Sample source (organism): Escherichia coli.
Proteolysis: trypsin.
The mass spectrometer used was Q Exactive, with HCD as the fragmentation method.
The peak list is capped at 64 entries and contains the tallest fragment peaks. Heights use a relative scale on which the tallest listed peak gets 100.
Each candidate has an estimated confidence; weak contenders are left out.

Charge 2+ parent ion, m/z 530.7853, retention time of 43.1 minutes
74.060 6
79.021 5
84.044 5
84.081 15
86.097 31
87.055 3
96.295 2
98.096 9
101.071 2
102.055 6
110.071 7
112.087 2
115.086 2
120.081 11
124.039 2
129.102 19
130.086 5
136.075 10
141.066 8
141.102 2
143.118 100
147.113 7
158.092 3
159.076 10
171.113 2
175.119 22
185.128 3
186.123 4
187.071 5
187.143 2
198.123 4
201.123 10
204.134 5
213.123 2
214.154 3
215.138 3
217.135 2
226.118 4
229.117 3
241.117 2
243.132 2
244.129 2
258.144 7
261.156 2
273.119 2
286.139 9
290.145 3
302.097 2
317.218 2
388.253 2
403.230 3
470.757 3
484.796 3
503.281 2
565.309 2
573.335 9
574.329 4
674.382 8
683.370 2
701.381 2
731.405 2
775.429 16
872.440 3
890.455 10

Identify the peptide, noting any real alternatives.
[Carbamidomethyl]-LDTTGLIDR
How sure: fairly high

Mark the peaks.
74.060 -> immonium T | 86.097 -> immonium L/I | 112.087 -> immonium R-NH3 | 141.066 -> int(TG-H2O) | 143.118 -> a(1) | 158.092 -> y(1)-NH3 | 159.076 -> int(TG) | 171.113 -> b(1) | 175.119 -> y(1) | 201.123 -> int(ID-CO) | 229.117 -> int(ID) | 258.144 -> a(2) | 273.119 -> y(2)-NH3 | 286.139 -> b(2) | 290.145 -> y(2) | 403.230 -> y(3) | 573.335 -> y(5) | 674.382 -> y(6) | 775.429 -> y(7) | 872.440 -> y(8)-H2O | 890.455 -> y(8)

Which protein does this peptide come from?
3-oxoacyl-[acyl-carrier-protein] synthase 1 (fabB, P0A953), residues 54 to 62.

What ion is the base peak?
The ion a(1) accounts for m/z 143.118: the first residue (L), charge 1+, minus CO.

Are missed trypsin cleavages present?
None present.

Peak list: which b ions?
b1 and b2.